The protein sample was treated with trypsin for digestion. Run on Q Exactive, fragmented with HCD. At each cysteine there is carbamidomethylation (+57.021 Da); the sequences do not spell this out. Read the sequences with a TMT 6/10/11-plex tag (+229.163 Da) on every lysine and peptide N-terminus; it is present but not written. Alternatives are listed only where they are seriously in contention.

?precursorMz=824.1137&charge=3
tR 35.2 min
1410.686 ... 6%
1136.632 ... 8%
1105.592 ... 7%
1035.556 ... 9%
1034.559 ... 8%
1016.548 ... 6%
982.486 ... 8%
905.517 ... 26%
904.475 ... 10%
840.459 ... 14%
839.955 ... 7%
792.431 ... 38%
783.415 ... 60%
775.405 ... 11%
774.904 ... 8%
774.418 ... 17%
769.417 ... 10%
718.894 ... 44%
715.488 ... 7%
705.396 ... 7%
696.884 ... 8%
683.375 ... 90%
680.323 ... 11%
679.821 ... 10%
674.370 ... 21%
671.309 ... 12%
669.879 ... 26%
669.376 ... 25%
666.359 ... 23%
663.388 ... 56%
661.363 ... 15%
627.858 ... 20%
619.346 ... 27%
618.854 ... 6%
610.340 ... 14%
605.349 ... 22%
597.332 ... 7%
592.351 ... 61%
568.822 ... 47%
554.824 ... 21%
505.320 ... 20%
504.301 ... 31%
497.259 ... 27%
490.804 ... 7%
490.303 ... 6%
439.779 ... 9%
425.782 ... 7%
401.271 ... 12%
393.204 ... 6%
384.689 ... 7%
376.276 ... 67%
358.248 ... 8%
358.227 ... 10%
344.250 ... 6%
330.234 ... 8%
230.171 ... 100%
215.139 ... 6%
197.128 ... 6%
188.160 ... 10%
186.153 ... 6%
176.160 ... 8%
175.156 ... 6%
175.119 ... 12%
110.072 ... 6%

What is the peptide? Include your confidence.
{"QKYEETQAELEASQ(+0.98)K": 0.99}

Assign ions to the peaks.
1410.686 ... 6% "?"
1136.632 ... 8% "b5"
1105.592 ... 7% "y8"
1035.556 ... 9% "y7 13C"
1034.559 ... 8% "y7"
1016.548 ... 6% "y7-H2O"
982.486 ... 8% "?"
905.517 ... 26% "y6"
904.475 ... 10% "b11++"
840.459 ... 14% "b10++ 13C"
839.955 ... 7% "b10++"
792.431 ... 38% "y5"
783.415 ... 60% "b9++"
775.405 ... 11% "y5-NH3"
774.904 ... 8% "b9-NH3++"
774.418 ... 17% "y5-H2O"
769.417 ... 10% "?"
718.894 ... 44% "b8++"
715.488 ... 7% "b2"
705.396 ... 7% "?"
696.884 ... 8% "?"
683.375 ... 90% "b7++"
680.323 ... 11% "?"
679.821 ... 10% "?"
674.370 ... 21% "b7-H2O++"
671.309 ... 12% "?"
669.879 ... 26% "?"
669.376 ... 25% "?"
666.359 ... 23% "?"
663.388 ... 56% "y4"
661.363 ... 15% "?"
627.858 ... 20% "?"
619.346 ... 27% "b6++"
618.854 ... 6% "?"
610.340 ... 14% "b6-H2O++"
605.349 ... 22% "?"
597.332 ... 7% "?"
592.351 ... 61% "y3"
568.822 ... 47% "b5++"
554.824 ... 21% "?"
505.320 ... 20% "y2"
504.301 ... 31% "b4++"
497.259 ... 27% "?"
490.804 ... 7% "?"
490.303 ... 6% "?"
439.779 ... 9% "b3++"
425.782 ... 7% "?"
401.271 ... 12% "?"
393.204 ... 6% "?"
384.689 ... 7% "?"
376.276 ... 67% "y1"
358.248 ... 8% "b2++"
358.227 ... 10% "b1"
344.250 ... 6% "?"
330.234 ... 8% "a1"
230.171 ... 100% "intact tag"
215.139 ... 6% "?"
197.128 ... 6% "?"
188.160 ... 10% "?"
186.153 ... 6% "?"
176.160 ... 8% "?"
175.156 ... 6% "?"
175.119 ... 12% "?"
110.072 ... 6% "?"

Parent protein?
Myosin-4 (Myh4, Q5SX39), residues 1462 to 1476.

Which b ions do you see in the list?
b1, b2, b3, b4, b5, b6, b7, b8, b9, b10 and b11.

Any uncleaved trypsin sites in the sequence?
1, on the C-terminal side of K2.

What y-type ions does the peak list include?
y1, y2, y3, y4, y5, y6, y7 and y8.